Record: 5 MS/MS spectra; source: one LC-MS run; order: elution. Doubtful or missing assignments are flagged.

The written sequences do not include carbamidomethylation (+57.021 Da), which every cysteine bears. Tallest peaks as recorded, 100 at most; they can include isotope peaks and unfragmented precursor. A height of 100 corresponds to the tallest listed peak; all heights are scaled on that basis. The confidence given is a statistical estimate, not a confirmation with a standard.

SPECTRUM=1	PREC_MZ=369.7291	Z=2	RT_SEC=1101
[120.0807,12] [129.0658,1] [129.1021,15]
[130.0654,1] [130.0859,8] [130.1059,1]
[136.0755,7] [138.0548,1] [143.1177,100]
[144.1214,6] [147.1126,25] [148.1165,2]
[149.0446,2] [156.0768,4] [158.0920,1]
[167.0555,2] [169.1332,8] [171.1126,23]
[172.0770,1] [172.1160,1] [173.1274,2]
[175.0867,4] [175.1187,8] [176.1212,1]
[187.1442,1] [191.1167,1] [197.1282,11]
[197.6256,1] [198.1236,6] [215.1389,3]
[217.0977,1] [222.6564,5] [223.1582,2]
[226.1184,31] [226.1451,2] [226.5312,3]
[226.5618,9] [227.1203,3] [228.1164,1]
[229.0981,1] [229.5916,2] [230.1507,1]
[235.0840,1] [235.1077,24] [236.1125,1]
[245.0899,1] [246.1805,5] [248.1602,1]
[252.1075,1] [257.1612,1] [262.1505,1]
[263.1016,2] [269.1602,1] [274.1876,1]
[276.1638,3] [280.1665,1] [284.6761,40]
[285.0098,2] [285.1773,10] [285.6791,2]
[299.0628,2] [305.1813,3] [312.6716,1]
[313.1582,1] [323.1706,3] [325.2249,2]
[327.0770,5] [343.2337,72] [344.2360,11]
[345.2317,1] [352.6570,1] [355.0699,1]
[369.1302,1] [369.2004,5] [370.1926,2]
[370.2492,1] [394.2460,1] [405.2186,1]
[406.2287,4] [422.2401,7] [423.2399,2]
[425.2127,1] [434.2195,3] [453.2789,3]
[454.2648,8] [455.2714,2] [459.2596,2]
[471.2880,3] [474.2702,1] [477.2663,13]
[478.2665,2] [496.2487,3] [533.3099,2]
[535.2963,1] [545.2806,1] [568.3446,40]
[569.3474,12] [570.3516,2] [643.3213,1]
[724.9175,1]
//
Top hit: AVPQPVK (medium, 80%)
Matched peaks: 129.1021 is y1-18; 130.0859 is y1-17; 130.1059 is y1-18 13C; 143.1177 is a2; 144.1214 is a2 13C; 147.1126 is y1; 148.1165 is y1 13C; 169.1332 is internal VP-28; 171.1126 is b2; 172.1160 is b2 13C; 197.1282 is internal VP; 198.1236 is internal PQ-28; 226.1184 is internal PQ; 246.1805 is y2; 276.1638 is y5-17^2; 284.6761 is y5^2; 285.1773 is y5^2 13C; 285.6791 is y5^2 13C2; 323.1706 is internal PQP; 325.2249 is y3-18; 343.2337 is y3; 344.2360 is y3 13C; 422.2401 is internal VPQP; 423.2399 is internal VPQP 13C; 453.2789 is y4-18; 454.2648 is y4-17; 455.2714 is y4-17 13C; 471.2880 is y4; 568.3446 is y5; 569.3474 is y5 13C; 570.3516 is y5 13C2

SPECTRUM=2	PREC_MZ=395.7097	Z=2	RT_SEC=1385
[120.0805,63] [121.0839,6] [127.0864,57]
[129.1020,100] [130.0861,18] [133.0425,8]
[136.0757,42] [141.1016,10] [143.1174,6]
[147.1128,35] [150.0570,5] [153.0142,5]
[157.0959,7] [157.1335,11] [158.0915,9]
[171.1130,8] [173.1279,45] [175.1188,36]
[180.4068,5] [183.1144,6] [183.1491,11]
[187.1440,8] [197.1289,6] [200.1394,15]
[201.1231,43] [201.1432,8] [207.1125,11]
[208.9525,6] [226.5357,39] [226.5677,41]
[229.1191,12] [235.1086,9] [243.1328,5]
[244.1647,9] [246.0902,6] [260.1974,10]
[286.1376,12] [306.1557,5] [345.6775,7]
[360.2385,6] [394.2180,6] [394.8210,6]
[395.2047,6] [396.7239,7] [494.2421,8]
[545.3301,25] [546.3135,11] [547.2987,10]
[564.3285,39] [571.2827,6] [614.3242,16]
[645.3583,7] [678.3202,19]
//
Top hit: unidentified

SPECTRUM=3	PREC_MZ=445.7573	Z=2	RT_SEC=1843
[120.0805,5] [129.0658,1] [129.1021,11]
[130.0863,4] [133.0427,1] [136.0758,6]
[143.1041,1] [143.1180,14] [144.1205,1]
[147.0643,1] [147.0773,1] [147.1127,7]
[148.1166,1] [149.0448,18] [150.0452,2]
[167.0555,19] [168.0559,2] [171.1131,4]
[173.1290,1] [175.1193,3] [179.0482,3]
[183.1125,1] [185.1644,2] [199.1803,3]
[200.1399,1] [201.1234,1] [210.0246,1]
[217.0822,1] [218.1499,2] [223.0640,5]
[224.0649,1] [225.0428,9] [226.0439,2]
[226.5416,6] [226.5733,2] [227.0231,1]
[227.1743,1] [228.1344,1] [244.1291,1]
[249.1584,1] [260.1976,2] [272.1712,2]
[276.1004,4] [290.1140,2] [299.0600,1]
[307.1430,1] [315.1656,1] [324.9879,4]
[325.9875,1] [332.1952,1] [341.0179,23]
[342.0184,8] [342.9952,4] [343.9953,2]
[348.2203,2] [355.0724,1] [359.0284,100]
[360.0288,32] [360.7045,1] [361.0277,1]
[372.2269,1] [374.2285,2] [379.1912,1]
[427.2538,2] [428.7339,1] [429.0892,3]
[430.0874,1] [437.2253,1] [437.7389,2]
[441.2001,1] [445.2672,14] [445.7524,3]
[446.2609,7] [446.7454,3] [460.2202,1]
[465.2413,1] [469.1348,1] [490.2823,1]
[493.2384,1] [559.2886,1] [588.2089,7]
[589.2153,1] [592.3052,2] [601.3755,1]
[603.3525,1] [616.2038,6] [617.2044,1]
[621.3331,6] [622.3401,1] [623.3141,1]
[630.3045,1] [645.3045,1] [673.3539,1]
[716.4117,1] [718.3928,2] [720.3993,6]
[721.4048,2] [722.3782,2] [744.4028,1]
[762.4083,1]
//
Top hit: no reliable match

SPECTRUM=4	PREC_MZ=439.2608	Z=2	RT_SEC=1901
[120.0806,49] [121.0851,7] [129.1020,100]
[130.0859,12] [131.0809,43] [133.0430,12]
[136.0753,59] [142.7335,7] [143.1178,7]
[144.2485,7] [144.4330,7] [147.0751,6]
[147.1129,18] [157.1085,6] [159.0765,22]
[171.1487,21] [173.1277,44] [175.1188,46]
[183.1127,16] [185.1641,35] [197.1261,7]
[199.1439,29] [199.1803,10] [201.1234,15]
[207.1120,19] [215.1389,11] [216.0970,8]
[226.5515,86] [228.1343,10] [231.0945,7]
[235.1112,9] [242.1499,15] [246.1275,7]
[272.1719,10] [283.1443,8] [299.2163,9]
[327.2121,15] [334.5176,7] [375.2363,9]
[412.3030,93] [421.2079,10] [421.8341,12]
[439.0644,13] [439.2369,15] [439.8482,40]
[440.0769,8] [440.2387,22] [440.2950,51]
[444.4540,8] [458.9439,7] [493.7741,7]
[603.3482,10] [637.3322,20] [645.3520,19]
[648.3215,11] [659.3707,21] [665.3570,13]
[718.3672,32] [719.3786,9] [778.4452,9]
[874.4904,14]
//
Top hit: unknown

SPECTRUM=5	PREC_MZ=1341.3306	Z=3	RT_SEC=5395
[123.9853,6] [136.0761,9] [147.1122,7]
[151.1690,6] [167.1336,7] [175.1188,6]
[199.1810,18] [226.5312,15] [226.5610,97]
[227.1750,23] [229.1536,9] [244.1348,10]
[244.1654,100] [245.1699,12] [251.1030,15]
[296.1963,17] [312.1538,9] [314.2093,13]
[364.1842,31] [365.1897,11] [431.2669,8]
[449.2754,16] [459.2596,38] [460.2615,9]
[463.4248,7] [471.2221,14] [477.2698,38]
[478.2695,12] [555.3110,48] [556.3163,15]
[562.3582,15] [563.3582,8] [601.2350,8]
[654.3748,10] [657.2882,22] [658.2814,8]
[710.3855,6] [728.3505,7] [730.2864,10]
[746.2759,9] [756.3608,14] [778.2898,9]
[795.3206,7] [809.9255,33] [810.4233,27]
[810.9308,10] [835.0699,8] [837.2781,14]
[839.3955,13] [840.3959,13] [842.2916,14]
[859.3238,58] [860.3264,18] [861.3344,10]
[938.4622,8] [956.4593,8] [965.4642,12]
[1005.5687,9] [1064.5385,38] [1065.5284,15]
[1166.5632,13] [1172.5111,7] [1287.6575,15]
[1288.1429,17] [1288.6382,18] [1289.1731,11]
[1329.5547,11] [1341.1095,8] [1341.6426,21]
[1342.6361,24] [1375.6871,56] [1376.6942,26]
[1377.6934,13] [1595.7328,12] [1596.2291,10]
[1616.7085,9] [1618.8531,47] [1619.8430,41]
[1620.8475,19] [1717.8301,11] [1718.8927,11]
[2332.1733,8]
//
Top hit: LISYIPQNNM[Oxidation]EEPPFEGEVTVPNSSDIHTIVPVDPK (fairly high, 90%)
Share of listed intensity explained: 48% | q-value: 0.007 | From protein: Methylmalonyl-CoA carboxyltransferase (CBS1_05640, A0AAE5XBQ1) | Organism: Fervidobacterium changbaicum
Matched peaks: 136.0761 is Imm-Y; 147.1122 is y1; 199.1810 is a2; 227.1750 is b2; 244.1654 is y2; 245.1699 is y2 13C; 296.1963 is b3-18; 312.1538 is internal PVD; 314.2093 is b3; 364.1842 is internal ISY; 365.1897 is internal ISY 13C; 449.2754 is a4; 459.2596 is b4-18; 460.2615 is b4-18 13C; 471.2221 is internal EPPF; 477.2698 is b4; 478.2695 is b4 13C; 555.3110 is y5; 556.3163 is y5 13C; 601.2350 is internal PQNNM[Oxidation]; 654.3748 is y6; 657.2882 is internal PPFEGE; 730.2864 is internal PQNNM[Oxidation]E; 809.9255 is y15^2; 810.4233 is y15^2 13C; 810.9308 is y15^2 13C2; 1005.5687 is y9; 1287.6575 is y24^2; 1595.7328 is y29-17^2; 1596.2291 is y29-17^2 13C; 1618.8531 is y15; 1619.8430 is y15 13C; 1620.8475 is y15 13C2

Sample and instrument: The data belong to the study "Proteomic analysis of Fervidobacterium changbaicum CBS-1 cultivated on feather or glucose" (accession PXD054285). Derived from Fervidobacterium changbaicum. Conditions of this sample: strain: CBS-1; genome: CP026721. The proteins underwent trypsin digestion. Acquired on Orbitrap Exploris 480.